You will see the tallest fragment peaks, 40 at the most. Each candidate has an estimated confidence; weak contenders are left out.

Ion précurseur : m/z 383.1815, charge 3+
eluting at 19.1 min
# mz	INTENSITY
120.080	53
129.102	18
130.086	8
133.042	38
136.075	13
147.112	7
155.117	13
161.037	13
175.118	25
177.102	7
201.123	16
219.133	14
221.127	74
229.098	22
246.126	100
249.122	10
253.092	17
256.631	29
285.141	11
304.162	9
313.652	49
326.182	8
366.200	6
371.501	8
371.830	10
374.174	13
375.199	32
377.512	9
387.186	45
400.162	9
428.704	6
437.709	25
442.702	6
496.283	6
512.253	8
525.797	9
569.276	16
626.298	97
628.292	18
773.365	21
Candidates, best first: {"C[Carbamidomethyl]LTFGGHAER": "99%"}
Elemental formula: C48H74N16O15S
Calculated monoisotopic mass: 1146.5240 Da
Precursor error: -1.2 ppm
Protein: PUM-HD domain-containing protein (puf-9, Q23191)
Residues: 584-593
Species: Caenorhabditis elegans
Residues the ladder does not order: C1-L2
Annotation: 246.13 -> a2, 626.30 -> y6, 221.13 -> internal-TF-CO, 120.08 -> imm(F), 313.65 -> y6++, 387.19 -> y7++, 133.04 -> a1, 375.20 -> y3, 256.63 -> y4++, 437.71 -> y8++, 175.12 -> y1, 773.37 -> y7, 569.28 -> y5, 285.14 -> y5++, 249.12 -> internal-TF, 304.16 -> y2, 512.25 -> y4, 428.70 -> y8-H2O++

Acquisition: The sample analysed here came from Caenorhabditis elegans. Sample details: material: embryos; treatment: heat stress (26 °C); extract: GFP-Trap immunoprecipitation. Protease: trypsin. For these measurements the instrument was Orbitrap Exploris 480 and fragmentation was done by HCD.